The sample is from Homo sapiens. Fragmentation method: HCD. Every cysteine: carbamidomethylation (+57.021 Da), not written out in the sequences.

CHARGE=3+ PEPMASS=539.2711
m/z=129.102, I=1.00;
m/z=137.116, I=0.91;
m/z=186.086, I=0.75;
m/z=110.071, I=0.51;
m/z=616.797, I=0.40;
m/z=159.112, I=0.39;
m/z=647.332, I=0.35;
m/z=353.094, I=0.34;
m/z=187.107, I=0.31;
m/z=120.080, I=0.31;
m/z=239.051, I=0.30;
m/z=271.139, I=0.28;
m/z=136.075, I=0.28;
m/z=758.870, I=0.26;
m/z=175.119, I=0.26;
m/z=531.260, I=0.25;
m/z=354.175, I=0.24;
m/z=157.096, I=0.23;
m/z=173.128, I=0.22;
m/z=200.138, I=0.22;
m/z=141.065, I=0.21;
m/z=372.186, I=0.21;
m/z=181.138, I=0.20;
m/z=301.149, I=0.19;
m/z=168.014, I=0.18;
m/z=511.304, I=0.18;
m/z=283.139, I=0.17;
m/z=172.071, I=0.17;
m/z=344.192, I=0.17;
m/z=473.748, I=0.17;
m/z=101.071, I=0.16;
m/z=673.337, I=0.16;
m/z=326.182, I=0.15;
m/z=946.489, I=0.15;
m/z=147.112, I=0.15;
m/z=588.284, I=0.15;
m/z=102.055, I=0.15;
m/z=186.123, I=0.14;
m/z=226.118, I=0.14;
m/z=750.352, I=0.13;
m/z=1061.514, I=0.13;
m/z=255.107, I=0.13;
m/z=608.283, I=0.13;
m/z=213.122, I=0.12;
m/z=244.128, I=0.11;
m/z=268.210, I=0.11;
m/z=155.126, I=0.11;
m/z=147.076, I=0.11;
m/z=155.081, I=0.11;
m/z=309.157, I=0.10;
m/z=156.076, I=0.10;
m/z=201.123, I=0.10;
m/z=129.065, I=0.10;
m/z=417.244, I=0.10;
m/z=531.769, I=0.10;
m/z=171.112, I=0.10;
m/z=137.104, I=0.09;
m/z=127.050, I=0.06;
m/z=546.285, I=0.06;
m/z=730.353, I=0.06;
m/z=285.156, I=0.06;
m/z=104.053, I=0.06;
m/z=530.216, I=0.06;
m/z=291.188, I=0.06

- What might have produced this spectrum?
  * VGNLGNN(deam)GNKTELER - almost certain, 99%

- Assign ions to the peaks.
  y1+	175.119
y3+	417.244
y4+	546.285
y5+	647.332
y8+	946.489
y8++	473.748
y9+	1061.514
y9++	531.260
y10++	588.284
y11++	616.797
y12++	673.337
y13++	730.353
y14++	758.870
b2+	157.096
b3+	271.139
y11-NH3++	608.283
y14-NH3++	750.352
a2+	129.102
GNL internal	285.156
NKT-H2O internal	326.182
NKT internal	344.192
imm. E	102.055

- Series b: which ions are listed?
  b2 and b3.

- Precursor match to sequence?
  The computed m/z is 539.2727; the error is therefore -2.9 ppm.